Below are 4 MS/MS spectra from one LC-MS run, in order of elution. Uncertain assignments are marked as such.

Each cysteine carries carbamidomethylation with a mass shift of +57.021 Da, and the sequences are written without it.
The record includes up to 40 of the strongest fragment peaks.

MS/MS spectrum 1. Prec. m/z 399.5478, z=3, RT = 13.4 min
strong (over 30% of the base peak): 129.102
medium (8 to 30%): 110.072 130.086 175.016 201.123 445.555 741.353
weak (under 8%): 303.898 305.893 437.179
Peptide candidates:
1. KKFVSWNCK (confidence 60%)
Precursor neutral mass: 1195.622 Da
Fragment ions:
| m/z | ion |
|---|---|
| 129.102 | b2 2+ |
| 130.086 | y1-NH3 |

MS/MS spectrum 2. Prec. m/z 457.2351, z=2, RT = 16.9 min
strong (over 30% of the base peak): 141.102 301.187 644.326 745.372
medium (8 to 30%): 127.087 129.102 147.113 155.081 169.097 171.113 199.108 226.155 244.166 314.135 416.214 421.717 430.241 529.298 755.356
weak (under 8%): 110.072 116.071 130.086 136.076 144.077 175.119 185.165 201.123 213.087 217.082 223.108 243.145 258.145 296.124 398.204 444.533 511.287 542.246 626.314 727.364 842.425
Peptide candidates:
1. APTDIDGPK (confidence 99%)
Modified residues: none; Precursor mass error: +0.4 ppm; Backbone bonds with an ion: 8 of 8; Precursor neutral mass: 912.456 Da
Fragment ions:
| m/z | ion |
|---|---|
| 127.087 | GP-CO internal |
| 129.102 | y1-H2O |
| 130.086 | y1-NH3 |
| 141.102 | a2 |
| 147.113 | y1 |
| 155.081 | GP internal |
| 169.097 | b2 |
| 171.113 | PT-CO internal |
| 199.108 | PT internal |
| 217.082 | TD internal |
| 226.155 | y2-H2O |
| 244.166 | y2 |
| 296.124 | PTD-H2O internal |
| 301.187 | y3 |
| 314.135 | PTD internal |
| 398.204 | y4-H2O |
| 416.214 | y4 |
| 421.717 | y8 2+ |
| 511.287 | y5-H2O |
| 529.298 | y5 |
| 542.246 | PTDID internal |
| 626.314 | y6-H2O |
| 644.326 | y6 |
| 727.364 | y7-H2O |
| 745.372 | y7 |
| 842.425 | y8 |

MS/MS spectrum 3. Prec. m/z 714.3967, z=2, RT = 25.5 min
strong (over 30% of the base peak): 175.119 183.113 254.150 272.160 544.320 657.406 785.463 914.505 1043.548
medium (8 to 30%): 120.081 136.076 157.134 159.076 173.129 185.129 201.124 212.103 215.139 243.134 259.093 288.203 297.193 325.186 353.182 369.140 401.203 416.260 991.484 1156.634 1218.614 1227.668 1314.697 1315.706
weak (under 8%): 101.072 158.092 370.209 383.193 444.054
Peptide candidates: none found
Precursor neutral mass: 1426.779 Da

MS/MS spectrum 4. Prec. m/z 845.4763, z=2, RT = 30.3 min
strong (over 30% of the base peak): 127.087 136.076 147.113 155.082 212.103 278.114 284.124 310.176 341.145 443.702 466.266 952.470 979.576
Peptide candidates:
1. GPGEGLTVTVSLLGVYK (confidence 90%)
Modified residues: none; Precursor mass error: +1.9 ppm; Backbone bonds with an ion: 7 of 16; Precursor neutral mass: 1688.938 Da
Fragment ions:
| m/z | ion |
|---|---|
| 127.087 | a2 |
| 136.076 | immonium Y |
| 147.113 | y1 |
| 155.082 | b2 |
| 212.103 | b3 |
| 284.124 | PGE internal |
| 310.176 | y2 |
| 341.145 | b4 |
| 466.266 | y4 |
| 979.576 | y9 |

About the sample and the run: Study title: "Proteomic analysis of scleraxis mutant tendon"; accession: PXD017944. Sampled organism(s): Mus musculus. Sample conditions: material: plantaris tendon; genotype: scleraxis mutant; treatment: mechanical overload; time: 14 days overload; extract: 4 M guanidine-HCl soluble fraction. Proteins were subjected to digestion with trypsin. Which instrument? Q Exactive.